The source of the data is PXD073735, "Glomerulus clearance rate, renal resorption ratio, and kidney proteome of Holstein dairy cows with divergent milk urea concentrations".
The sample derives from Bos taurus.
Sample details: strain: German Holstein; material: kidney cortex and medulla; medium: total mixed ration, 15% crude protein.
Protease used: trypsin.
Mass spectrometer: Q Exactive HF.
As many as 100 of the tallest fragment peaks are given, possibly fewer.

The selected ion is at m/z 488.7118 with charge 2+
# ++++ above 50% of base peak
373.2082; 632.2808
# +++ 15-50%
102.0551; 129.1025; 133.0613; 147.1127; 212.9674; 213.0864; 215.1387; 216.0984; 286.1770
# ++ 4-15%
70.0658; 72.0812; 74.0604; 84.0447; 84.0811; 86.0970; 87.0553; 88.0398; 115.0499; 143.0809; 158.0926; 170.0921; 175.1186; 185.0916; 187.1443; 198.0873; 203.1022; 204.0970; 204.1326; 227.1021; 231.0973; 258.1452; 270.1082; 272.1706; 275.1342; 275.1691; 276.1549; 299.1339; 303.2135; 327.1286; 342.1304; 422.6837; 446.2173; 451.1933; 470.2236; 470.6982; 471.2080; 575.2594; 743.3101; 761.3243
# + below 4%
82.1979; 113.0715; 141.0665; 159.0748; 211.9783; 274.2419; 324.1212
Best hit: GGTEGEC[Propionamide]PR, 99%
Mods: propionamide on C7
Explained intensity: 35%
Cleavages seen: 7 of 8
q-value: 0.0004
Organism: Bos taurus
Precursor neutral mass: 975.409 Da
Explained peaks:
- 70.0658: P immonium
- 74.0604: T immonium
- 84.0447: E-H2O immonium
- 87.0553: a2
- 102.0551: E immonium
- 115.0499: b2
- 158.0926: y1-NH3
- 175.1186: y1
- 198.0873: b3-H2O
- 216.0984: b3
- 272.1706: y2
- 327.1286: b4-H2O
- 422.6837: y7-H2O²⁺
- 446.2173: y3
- 451.1933: y8-H2O²⁺
- 575.2594: y4
- 632.2808: y5
- 743.3101: y6-H2O
- 761.3243: y6